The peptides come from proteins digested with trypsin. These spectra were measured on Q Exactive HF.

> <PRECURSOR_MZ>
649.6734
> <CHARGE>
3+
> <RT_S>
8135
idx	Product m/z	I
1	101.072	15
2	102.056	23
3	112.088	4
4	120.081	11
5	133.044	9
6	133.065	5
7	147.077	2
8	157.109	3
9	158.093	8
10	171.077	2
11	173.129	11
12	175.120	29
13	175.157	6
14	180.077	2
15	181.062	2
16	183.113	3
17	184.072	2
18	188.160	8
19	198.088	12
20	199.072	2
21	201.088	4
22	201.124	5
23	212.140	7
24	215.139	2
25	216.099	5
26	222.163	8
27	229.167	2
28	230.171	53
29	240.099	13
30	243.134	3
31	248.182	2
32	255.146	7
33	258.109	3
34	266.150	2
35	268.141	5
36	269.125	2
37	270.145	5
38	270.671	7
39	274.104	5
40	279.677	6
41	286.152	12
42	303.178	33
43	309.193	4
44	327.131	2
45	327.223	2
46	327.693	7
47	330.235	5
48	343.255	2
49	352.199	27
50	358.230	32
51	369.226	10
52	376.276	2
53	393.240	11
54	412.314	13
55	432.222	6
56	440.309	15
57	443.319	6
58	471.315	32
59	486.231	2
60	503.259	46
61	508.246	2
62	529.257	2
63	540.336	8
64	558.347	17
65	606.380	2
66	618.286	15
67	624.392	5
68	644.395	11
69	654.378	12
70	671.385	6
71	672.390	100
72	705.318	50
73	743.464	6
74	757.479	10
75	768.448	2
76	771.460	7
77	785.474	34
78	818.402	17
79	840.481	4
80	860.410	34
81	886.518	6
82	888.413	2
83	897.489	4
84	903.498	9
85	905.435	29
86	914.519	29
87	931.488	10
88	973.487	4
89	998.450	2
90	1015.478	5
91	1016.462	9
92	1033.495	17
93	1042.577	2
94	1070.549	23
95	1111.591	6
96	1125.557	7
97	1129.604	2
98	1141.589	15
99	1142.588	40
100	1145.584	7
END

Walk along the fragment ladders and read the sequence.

For the precursor at m/z 649.6734 in charge state 3+, the neutral mass is 1945.998 Da.

y-ion series, C-terminus onward, starting at 19.018 (water plus a proton):
y1 175.120: +156.102 = R
y2 303.178: +128.058 = Q
y3 432.222: +129.044 = E
y4 503.259: +71.037 = A
y5 618.286: +115.027 = D
y6 705.318: +87.032 = S
y7 818.402: +113.084 = L/I
y8 905.435: +87.033 = S
y9 1033.495: +128.060 = Q
MH+ minus the last y ion: 913.51 = an open gap

b ions, from the N-terminus, starting at a proton (1.007):
b1 358.230: +357.223 = Q with the terminal +229.16
b2 471.315: +113.085 = L/I
b3 558.347: +87.032 = S
b4 672.390: +114.043 = N
b5 785.474: +113.084 = L/I
b6 914.519: +129.045 = perhaps E
b7 1042.577: +128.058 = Q
b8 1129.604: +87.027 = S

Putting the steps together: (+229.16)-QLSNL<gap 129.045>QSLSDAEQR. This is not a full sequence. L is written for L/I.

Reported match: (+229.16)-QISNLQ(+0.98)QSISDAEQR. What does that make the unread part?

129.045: Q(+0.98), 129.043 by calculation
Total: 1945.991 Da calculated, 1945.998 Da from the precursor.

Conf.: 99%
Assignments: {"175.120": "y1", "303.178": "y2", "432.222": "y3", "503.259": "y4", "618.286": "y5", "705.318": "y6", "818.402": "y7", "905.435": "y8", "1033.495": "y9", "358.230": "b1", "471.315": "b2", "558.347": "b3", "672.390": "b4", "785.474": "b5", "914.519": "b6", "1042.577": "b7", "1129.604": "b8", "157.109": "y1-H2O", "158.093": "y1-NH3", "286.152": "y2-NH3", "486.231": "y4-NH3", "888.413": "y8-NH3", "1015.478": "y9-H2O", "1016.462": "y9-NH3", "508.246": "y9-H2O²⁺", "540.336": "b3-H2O", "654.378": "b4-H2O", "768.448": "b5-NH3", "897.489": "b6-NH3", "1111.591": "b8-H2O", "330.235": "a1", "443.319": "a2", "644.395": "a4", "757.479": "a5", "886.518": "a6", "173.129": "internal IS-CO", "183.113": "internal IS-H2O", "198.088": "internal QS-H2O", "201.088": "internal AE", "201.124": "internal IS", "215.139": "internal LQ(+0.98)-CO", "216.099": "internal QS", "243.134": "internal LQ(+0.98)", "258.109": "internal Q(+0.98)Q", "274.104": "internal SDA", "101.072": "immonium Q", "102.056": "immonium E", "112.088": "immonium R-NH3", "230.171": "tag ion"}